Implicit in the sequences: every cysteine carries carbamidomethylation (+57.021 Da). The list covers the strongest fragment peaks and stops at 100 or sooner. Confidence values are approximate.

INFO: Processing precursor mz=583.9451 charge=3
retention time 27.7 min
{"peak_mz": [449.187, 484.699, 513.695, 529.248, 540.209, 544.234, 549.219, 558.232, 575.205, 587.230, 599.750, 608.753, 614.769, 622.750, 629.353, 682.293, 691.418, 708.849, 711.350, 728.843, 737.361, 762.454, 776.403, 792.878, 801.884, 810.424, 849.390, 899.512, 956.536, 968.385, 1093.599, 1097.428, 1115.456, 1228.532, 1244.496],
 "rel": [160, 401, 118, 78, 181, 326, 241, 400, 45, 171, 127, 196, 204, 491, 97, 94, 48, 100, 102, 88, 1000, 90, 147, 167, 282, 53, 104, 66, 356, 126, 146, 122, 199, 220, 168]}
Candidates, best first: {"FEGCYHGHANAFLVK": 0.99}
PTMs: only the fixed ones | Molecular formula: C80H112N22O21S | Matched intensity: 46% | Residues whose order the peaks leave open: C4-Y5, F12-K15
What each peak is:
737.361	y(13)^2
622.750	b(11)^2
956.536	y(9)
801.884	y(14)^2
587.230	b(10)^2
1244.496	b(11)
792.878	y(14)-H2O^2
1093.599	y(10)
708.849	y(12)^2
762.454	y(7)
728.843	y(13)-NH3^2
899.512	y(8)
691.418	y(6)

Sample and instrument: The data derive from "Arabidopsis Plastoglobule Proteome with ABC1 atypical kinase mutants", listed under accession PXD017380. The specimen is from Arabidopsis thaliana. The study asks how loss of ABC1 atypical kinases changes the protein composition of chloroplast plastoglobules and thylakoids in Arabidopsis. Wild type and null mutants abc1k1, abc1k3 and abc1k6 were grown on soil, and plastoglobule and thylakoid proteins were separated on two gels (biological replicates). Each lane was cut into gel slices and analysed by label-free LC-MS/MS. Enzyme used for proteolysis: trypsin. Measured on Q Exactive.